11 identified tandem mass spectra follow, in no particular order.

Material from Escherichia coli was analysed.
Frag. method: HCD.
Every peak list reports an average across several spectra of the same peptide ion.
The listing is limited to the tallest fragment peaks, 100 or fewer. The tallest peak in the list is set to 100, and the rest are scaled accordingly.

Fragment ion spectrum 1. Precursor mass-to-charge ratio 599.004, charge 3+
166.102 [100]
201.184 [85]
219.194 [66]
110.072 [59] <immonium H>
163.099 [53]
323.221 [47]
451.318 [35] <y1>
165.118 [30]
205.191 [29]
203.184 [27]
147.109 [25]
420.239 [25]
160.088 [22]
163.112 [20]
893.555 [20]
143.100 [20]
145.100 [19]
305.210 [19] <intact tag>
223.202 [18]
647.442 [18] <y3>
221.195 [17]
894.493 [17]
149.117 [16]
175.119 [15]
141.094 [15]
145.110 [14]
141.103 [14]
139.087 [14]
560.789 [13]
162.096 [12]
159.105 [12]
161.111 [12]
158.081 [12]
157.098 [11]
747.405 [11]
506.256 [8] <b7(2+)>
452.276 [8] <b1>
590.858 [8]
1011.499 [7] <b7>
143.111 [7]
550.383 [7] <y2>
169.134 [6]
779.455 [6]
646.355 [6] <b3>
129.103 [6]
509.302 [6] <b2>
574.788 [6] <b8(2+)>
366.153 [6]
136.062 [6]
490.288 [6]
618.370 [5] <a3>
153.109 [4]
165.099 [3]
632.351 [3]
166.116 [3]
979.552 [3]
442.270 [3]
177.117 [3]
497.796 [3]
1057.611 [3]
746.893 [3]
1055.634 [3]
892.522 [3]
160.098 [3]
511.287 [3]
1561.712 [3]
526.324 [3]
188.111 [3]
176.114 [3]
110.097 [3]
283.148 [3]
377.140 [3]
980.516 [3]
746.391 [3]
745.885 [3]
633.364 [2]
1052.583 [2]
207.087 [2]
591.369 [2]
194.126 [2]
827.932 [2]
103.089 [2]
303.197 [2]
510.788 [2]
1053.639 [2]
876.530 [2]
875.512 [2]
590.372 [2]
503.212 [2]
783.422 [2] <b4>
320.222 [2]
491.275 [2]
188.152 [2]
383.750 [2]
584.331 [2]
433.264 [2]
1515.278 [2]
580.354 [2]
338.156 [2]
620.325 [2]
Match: (+304.21)-FGHHGGNHPVK(+304.21)
How sure: 90%
Alternative assignments: none
Modifications: an iTRAQ 8-plex tag on the N-terminus and an iTRAQ 8-plex tag on K11
Formula: C67[13C]14H123N25[15N]2O19
Calculated mass: 1793.9899 Da
Bond coverage: 8 of 10
Protein's organism: Escherichia coli

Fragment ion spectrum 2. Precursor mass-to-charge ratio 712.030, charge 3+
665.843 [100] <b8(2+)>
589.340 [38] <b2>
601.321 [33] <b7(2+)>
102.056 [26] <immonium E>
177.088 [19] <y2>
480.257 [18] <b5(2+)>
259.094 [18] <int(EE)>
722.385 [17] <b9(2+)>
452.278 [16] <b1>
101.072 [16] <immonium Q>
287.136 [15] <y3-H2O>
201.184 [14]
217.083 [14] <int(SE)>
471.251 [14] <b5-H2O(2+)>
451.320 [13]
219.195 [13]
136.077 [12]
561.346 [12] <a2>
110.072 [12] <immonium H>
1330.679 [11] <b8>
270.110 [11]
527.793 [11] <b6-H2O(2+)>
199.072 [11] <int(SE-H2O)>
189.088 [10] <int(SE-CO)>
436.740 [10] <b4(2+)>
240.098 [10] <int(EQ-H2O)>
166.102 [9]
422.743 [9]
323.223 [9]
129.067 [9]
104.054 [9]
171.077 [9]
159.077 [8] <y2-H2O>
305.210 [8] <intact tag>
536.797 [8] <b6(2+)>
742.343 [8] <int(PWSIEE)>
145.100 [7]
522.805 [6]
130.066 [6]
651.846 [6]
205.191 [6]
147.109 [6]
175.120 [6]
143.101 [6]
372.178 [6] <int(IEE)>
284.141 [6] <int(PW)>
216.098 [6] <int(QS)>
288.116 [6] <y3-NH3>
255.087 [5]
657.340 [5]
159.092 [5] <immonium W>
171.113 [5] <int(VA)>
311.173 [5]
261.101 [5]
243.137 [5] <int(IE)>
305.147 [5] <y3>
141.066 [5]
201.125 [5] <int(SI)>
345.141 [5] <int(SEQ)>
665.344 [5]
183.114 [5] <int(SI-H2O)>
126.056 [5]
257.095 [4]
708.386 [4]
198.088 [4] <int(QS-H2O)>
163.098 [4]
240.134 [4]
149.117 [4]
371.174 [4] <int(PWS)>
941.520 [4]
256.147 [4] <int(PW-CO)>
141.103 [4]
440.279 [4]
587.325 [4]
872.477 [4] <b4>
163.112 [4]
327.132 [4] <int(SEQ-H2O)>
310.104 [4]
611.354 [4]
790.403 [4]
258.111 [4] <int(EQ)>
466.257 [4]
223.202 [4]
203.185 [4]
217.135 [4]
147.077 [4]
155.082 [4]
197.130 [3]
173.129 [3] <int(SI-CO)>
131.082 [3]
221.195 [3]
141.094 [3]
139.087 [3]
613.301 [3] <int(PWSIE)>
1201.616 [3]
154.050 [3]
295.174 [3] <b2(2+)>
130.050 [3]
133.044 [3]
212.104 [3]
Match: (+304.21)-FHPWSIEEIVASEQSA
How sure: 99%
Alternative assignments: none
Modifications: an iTRAQ 8-plex tag on the N-terminus
Formula: C90[13C]7H144N23[15N]O30
Calculated mass: 2133.0685 Da
Bond coverage: 10 of 15
Protein's organism: Escherichia coli

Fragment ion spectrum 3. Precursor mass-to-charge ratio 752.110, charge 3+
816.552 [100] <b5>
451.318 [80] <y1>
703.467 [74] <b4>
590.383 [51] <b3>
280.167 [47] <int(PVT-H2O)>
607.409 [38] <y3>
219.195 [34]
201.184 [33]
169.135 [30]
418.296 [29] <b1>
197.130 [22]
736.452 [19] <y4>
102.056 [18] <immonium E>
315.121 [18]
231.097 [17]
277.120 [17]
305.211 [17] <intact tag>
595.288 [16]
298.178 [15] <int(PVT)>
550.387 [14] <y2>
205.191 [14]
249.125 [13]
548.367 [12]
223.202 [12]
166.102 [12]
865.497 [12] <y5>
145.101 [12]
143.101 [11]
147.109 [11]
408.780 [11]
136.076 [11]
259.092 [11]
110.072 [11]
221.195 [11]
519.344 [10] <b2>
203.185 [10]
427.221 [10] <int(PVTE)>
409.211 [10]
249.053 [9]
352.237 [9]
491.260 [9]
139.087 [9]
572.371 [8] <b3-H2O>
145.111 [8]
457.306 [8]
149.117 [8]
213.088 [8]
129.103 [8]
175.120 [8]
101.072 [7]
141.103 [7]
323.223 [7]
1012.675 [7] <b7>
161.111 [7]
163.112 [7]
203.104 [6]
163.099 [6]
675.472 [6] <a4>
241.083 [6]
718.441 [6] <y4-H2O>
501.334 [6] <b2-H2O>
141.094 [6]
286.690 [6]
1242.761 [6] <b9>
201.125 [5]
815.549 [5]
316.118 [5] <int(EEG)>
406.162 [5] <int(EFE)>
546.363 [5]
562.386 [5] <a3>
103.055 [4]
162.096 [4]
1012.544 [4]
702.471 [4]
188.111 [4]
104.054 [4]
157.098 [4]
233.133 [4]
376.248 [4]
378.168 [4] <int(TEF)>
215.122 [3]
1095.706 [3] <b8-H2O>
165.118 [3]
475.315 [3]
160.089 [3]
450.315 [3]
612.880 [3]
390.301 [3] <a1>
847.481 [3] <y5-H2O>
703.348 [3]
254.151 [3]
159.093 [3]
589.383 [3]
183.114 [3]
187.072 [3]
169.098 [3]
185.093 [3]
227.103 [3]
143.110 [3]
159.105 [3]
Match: (+304.21)-ITAILPVTEFEEGVK(+304.21)
How sure: 99%
Alternative assignments: none
Modifications: an iTRAQ 8-plex tag on the N-terminus and an iTRAQ 8-plex tag on K15
Formula: C90[13C]14H172N22[15N]2O30
Calculated mass: 2253.3082 Da
Bond coverage: 12 of 14
Protein's organism: Escherichia coli

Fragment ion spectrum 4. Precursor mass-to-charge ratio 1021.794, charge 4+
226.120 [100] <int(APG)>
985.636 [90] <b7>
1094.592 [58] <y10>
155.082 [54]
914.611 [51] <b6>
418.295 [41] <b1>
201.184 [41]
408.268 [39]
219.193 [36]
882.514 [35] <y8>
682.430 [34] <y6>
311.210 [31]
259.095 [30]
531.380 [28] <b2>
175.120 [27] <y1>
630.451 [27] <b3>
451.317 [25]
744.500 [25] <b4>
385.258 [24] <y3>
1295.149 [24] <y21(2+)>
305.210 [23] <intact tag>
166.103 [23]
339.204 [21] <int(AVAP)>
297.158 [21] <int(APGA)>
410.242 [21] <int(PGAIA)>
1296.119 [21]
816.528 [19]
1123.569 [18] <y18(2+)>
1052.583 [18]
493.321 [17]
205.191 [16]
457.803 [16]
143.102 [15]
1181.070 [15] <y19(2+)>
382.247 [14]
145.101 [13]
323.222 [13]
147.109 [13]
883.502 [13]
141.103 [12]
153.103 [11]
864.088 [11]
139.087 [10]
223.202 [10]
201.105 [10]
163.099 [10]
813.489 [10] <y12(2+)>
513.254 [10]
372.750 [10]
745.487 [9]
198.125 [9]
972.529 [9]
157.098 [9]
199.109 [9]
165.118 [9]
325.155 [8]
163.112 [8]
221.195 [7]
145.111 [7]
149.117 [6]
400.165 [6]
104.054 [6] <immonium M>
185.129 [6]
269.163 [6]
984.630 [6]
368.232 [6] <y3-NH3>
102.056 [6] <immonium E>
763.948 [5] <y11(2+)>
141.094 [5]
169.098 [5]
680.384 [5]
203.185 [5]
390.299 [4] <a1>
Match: (+304.21)-ILVNAVAPGAIATPMN(+0.98)GMDDSDVK(+304.21)PDAEPSIPLR
How sure: 90%
Alternative assignments: none
Modifications: an iTRAQ 8-plex tag on the N-terminus, deamidation on N16 and an iTRAQ 8-plex tag on K24
Formula: C164[13C]14H295N45[15N]2O57S2
Calculated mass: 4083.1482 Da
Bond coverage: 16 of 33
Protein's organism: Escherichia coli

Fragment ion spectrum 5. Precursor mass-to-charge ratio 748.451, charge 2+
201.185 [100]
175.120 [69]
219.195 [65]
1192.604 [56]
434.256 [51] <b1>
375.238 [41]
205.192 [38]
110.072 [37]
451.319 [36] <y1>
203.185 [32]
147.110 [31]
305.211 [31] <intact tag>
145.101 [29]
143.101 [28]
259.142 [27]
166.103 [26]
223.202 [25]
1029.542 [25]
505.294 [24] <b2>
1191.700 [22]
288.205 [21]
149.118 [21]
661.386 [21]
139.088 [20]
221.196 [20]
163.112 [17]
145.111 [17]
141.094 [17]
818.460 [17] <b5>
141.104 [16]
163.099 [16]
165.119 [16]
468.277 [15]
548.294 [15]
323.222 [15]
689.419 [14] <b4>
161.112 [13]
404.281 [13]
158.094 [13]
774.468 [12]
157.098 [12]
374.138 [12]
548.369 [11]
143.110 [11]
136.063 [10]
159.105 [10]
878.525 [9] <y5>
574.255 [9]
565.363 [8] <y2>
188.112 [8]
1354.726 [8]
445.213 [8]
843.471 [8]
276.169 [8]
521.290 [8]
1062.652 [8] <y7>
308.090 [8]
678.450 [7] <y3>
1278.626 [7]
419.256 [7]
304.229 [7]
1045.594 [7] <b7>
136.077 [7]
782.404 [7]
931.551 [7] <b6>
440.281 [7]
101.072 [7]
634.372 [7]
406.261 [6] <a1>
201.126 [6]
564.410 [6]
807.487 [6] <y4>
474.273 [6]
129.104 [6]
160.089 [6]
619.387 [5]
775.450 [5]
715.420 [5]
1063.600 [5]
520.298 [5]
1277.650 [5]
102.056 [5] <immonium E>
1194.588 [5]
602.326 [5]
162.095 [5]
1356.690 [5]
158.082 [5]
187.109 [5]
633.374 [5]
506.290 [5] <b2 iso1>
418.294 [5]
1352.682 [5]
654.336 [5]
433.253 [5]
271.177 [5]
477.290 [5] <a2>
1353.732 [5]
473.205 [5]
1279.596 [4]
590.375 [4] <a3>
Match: (+304.21)-EALAELNK(+304.21)
How sure: 90%
Alternative assignments: none
Modifications: an iTRAQ 8-plex tag on the N-terminus and an iTRAQ 8-plex tag on K8
Formula: C52[13C]14H114N16[15N]2O20
Calculated mass: 1494.8867 Da
Bond coverage: 7 of 7
Protein's organism: Escherichia coli

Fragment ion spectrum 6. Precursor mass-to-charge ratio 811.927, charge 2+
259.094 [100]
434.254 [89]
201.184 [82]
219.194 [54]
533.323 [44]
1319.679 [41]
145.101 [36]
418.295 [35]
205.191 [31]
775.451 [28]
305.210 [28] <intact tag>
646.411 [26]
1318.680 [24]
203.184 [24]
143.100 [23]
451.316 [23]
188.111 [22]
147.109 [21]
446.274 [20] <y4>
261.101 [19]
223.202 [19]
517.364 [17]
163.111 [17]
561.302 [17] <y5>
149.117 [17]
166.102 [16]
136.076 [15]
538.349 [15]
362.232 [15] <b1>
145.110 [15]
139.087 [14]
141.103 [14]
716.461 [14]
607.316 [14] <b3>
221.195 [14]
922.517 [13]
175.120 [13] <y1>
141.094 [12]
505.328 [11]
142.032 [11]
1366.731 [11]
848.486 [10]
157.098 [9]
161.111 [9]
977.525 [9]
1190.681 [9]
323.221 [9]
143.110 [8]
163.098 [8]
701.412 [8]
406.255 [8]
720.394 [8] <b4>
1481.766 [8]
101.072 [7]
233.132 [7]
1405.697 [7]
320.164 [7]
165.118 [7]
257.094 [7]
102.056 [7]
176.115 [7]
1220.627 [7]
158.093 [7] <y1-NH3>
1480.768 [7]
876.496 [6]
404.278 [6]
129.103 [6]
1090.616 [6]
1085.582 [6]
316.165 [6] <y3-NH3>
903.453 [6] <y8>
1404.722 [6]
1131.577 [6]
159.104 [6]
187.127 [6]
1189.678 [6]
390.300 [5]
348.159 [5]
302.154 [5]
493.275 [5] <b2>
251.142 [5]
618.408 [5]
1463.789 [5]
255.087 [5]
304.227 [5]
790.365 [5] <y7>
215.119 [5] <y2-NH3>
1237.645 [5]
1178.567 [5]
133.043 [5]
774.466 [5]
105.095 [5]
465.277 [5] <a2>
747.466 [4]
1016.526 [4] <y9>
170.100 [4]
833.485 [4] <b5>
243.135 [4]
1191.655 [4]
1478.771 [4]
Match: (+304.21)-GMNIINDDITGR
How sure: 90%
Alternative assignments: none
Modifications: an iTRAQ 8-plex tag on the N-terminus
Formula: C60[13C]7H115N20[15N]O23S
Calculated mass: 1621.8401 Da
Bond coverage: 8 of 11
Protein's organism: Escherichia coli

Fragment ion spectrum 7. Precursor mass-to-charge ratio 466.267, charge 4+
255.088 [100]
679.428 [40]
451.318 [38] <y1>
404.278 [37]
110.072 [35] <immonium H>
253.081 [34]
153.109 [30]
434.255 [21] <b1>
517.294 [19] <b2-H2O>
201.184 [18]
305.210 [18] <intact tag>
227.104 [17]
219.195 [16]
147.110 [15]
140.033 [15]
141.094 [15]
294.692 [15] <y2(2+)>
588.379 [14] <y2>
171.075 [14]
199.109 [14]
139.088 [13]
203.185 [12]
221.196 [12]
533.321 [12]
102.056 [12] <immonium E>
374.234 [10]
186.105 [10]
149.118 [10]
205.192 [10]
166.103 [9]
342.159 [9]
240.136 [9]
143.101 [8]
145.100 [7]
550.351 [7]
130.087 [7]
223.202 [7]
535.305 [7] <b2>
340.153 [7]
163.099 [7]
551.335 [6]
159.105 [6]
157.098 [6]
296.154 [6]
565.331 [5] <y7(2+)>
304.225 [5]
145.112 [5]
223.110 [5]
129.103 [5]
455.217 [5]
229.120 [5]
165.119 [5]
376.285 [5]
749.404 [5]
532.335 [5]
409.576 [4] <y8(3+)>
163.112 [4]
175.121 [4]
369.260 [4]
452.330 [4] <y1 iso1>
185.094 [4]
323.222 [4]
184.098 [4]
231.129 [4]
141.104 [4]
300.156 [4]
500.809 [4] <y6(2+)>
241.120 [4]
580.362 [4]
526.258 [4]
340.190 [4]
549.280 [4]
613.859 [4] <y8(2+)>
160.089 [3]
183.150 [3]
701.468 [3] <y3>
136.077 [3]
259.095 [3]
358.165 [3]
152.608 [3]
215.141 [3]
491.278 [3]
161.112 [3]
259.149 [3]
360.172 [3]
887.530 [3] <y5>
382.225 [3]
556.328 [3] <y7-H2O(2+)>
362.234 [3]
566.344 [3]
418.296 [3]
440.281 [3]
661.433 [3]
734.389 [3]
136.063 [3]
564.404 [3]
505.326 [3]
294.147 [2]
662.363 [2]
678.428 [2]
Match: (+304.21)-ETTPELDALHK(+304.21)
How sure: 99%
Alternative assignments: none
Modifications: an iTRAQ 8-plex tag on the N-terminus and an iTRAQ 8-plex tag on K11
Formula: C68[13C]14H136N20[15N]2O26
Calculated mass: 1861.0407 Da
Bond coverage: 9 of 10
Protein's organism: Escherichia coli

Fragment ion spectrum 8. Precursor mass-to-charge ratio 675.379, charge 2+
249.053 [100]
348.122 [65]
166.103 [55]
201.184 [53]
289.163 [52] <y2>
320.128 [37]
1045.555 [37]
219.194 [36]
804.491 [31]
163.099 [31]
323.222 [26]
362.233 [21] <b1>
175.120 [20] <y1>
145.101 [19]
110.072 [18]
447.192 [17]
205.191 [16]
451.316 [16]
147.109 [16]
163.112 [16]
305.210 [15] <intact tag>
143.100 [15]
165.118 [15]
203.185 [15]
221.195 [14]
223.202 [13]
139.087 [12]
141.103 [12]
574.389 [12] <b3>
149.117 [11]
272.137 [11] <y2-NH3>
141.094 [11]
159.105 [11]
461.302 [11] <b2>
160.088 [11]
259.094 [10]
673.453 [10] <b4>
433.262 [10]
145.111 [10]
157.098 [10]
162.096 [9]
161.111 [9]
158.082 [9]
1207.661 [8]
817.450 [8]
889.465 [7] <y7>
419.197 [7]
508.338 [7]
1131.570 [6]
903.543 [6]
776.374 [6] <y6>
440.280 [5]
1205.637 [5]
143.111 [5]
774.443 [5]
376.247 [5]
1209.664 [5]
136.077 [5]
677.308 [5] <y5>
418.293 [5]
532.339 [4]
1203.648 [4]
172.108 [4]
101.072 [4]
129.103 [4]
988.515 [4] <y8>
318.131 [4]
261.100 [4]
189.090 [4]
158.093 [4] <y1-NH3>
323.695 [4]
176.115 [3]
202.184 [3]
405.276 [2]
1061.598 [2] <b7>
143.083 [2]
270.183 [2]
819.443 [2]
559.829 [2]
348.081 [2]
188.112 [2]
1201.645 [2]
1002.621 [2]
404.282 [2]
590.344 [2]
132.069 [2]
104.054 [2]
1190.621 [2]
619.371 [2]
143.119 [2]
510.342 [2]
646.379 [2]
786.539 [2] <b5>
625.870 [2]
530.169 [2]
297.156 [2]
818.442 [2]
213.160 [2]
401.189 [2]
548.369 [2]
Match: (+304.21)-GVLVIC(+57.02)DNR
How sure: 90%
Alternative assignments: none
Modifications: an iTRAQ 8-plex tag on the N-terminus and carbamidomethylation on C6
Formula: C50[13C]7H100N17[15N]O17S
Calculated mass: 1348.7440 Da
Bond coverage: 7 of 8
Protein's organism: Escherichia coli

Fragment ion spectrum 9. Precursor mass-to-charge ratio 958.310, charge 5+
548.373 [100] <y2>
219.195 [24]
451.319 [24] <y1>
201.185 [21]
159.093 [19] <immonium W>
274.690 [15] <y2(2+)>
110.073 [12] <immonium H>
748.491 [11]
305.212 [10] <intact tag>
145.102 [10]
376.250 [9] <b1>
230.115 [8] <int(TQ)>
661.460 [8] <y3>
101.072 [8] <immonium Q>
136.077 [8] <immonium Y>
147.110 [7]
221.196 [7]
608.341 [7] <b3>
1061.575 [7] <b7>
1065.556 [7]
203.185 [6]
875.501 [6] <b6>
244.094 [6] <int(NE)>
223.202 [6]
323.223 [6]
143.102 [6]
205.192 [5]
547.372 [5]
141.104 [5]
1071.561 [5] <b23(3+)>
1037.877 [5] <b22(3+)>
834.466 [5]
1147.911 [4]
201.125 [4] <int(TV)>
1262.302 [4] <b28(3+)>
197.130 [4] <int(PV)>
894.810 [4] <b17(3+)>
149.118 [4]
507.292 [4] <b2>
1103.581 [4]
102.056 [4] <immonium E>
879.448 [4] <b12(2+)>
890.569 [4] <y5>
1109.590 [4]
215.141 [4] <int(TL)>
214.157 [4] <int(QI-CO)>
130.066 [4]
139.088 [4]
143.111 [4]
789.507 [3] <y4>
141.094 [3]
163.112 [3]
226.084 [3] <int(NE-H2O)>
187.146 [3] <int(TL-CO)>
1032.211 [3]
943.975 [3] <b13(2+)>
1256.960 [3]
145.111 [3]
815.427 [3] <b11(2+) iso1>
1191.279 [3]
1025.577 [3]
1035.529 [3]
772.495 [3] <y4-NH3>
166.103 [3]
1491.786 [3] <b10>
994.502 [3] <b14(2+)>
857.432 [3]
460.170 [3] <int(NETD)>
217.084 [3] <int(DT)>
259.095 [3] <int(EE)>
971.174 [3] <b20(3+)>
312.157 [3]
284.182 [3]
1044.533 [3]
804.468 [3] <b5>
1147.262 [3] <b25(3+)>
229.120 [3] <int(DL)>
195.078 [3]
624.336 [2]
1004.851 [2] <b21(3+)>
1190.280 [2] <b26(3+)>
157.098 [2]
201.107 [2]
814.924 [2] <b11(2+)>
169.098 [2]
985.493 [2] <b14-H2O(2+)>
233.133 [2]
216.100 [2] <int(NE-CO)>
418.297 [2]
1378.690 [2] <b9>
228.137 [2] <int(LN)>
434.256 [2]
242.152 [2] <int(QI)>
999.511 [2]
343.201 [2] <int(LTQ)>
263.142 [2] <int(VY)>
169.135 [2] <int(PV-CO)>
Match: (+304.21)-AMTPVAWWMLHEETVYK(+304.21)GGDTVTLNETDLTQIPK(+304.21)
How sure: 99%
Alternative assignments: none
Modifications: an iTRAQ 8-plex tag on the N-terminus, an iTRAQ 8-plex tag on K17 and an iTRAQ 8-plex tag on K34
Formula: C195[13C]21H340N51[15N]3O63S2
Calculated mass: 4786.5118 Da
Bond coverage: 25 of 33
Protein's organism: Escherichia coli

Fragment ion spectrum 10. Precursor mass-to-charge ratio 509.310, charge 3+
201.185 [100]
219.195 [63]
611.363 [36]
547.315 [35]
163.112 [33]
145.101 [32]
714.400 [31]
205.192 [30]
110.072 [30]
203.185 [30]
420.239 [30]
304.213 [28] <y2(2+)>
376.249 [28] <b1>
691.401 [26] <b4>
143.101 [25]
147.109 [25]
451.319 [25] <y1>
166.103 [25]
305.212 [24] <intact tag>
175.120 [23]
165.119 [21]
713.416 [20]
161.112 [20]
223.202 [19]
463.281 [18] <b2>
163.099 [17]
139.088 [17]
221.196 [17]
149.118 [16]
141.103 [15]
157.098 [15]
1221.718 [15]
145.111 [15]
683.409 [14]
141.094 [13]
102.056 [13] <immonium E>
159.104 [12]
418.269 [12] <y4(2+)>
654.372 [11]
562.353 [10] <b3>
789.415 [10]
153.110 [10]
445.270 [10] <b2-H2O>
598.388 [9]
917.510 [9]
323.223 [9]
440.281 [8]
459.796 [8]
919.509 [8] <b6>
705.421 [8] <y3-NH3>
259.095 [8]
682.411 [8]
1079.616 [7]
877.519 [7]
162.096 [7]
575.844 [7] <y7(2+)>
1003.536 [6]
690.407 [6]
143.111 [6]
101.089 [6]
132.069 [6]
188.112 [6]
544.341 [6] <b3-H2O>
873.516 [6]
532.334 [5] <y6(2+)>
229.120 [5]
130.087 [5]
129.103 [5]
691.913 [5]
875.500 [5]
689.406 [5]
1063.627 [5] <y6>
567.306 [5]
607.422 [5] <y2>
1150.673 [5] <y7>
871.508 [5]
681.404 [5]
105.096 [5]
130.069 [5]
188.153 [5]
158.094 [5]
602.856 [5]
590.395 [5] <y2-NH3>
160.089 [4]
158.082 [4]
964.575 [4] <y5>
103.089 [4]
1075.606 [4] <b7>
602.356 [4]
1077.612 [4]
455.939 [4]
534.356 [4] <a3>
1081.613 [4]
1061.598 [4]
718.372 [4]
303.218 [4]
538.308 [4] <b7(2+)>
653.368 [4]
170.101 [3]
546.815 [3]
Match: (+304.21)-ASVEIDRK(+304.21)
How sure: 99%
Alternative assignments: none
Modifications: an iTRAQ 8-plex tag on the N-terminus and an iTRAQ 8-plex tag on K8
Formula: C52[13C]14H116N18[15N]2O20
Calculated mass: 1524.9085 Da
Bond coverage: 6 of 7
Protein's organism: Escherichia coli

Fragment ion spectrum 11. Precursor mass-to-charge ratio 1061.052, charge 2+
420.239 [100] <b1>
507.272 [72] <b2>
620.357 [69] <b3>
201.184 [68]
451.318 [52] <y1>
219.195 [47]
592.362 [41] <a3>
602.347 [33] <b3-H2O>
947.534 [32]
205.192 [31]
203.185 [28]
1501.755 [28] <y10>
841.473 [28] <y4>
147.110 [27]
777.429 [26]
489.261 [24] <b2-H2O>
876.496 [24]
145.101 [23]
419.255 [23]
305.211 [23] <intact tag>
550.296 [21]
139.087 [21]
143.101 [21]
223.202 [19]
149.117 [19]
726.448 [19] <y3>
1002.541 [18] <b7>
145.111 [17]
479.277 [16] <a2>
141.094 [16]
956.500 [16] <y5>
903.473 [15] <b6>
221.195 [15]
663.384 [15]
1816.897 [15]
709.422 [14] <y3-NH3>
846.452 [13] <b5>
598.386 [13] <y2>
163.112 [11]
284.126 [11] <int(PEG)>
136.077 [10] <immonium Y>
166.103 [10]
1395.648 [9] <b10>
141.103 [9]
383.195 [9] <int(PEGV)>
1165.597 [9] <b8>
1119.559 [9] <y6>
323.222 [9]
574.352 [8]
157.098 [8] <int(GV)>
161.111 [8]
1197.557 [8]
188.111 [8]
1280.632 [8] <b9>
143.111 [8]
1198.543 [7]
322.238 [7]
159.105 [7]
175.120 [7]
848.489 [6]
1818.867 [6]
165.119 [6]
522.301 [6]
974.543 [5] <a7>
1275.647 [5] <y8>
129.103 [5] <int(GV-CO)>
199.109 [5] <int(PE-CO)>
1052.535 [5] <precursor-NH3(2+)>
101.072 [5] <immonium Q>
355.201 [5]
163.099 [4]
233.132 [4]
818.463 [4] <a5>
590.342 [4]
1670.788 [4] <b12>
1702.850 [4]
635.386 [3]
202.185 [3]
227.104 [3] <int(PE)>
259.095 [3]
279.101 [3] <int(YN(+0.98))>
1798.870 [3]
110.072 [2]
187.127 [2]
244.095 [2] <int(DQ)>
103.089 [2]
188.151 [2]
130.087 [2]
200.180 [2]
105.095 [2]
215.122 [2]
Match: (+304.21)-DSLPEGVYN(+0.98)DQFK(+304.21)
How sure: 99%
Alternative assignments: none
Modifications: an iTRAQ 8-plex tag on the N-terminus, deamidation on N9 and an iTRAQ 8-plex tag on K13
Formula: C81[13C]14H145N21[15N]2O31
Calculated mass: 2120.0887 Da
Bond coverage: 11 of 12
Protein's organism: Escherichia coli